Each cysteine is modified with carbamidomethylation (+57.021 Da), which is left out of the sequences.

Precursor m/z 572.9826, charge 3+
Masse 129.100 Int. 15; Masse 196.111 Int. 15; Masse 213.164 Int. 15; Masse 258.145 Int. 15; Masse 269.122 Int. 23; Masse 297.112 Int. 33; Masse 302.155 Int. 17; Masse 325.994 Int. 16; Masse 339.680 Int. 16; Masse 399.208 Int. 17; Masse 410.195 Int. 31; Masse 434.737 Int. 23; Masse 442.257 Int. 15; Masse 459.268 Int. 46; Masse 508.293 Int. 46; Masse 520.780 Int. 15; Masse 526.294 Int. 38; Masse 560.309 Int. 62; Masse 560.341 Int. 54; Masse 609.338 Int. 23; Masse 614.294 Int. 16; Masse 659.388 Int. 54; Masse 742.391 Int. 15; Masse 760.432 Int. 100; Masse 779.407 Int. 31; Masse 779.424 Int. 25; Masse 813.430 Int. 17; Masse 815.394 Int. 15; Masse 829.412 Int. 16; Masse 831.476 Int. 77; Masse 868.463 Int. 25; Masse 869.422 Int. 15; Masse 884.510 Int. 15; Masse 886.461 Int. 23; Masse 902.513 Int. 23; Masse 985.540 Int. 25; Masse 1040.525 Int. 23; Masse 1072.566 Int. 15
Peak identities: 258.145 = VTG internal, 410.195 = b5-NH3, 459.268 = y4, 508.293 = b6-H2O, 526.294 = b6, 560.309 = y5, 609.338 = b7-H2O, 659.388 = y6, 760.432 = y7, 831.476 = y8, 868.463 = b10-H2O, 869.422 = b10-NH3, 884.510 = y9-H2O, 886.461 = b10, 902.513 = y9, 985.540 = y10-H2O, 1040.525 = b12-H2O, 1072.566 = y11-H2O
Assignment: QGGALVTSTAATVTGINR - 0.90
Modifications: none | Error: +5.4 ppm | Intensity explained: 62% | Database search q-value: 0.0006 | Source protein: Antigen 43 (flu, P39180) | Protein's organism: Escherichia coli | Measured neutral mass: 1715.926 Da

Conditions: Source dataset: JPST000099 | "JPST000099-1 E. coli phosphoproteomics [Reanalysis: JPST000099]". Biological source: Escherichia coli. Experimental condition: extract: phosphopeptide enrichment. Proteins were digested with trypsin. The data come from TripleTOF 5600.